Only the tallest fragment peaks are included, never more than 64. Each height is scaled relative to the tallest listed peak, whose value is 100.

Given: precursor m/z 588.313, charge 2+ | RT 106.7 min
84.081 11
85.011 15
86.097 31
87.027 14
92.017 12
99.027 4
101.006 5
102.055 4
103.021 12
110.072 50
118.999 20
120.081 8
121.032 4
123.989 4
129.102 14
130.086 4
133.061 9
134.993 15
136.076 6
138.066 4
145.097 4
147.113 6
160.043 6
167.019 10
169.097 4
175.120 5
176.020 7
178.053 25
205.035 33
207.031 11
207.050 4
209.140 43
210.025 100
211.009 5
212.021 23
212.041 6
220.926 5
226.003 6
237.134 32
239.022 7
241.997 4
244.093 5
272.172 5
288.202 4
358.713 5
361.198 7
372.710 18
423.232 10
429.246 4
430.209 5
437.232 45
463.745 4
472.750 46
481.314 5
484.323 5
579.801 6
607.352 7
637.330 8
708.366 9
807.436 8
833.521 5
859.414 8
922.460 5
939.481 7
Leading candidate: HVSLLGHEAVN
Conf.: low
Other contenders: HVSLIGHEAVN (low)
The I/L forms fit the peaks equally well.
Fragment ions, assuming the first: imm L/I = 86.097, imm E = 102.055, imm H = 110.072, y1 = 133.061, a2 = 209.140, b2 = 237.134, b7²⁺ = 372.710, b8²⁺ = 437.232, b9-H2O²⁺ = 463.745, b9²⁺ = 472.750, parent-NH3²⁺ = 579.801, b6 = 607.352, y9-NH3 = 922.460, y9 = 939.481

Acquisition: Digestion enzyme: trypsin. Instrument = Q Exactive.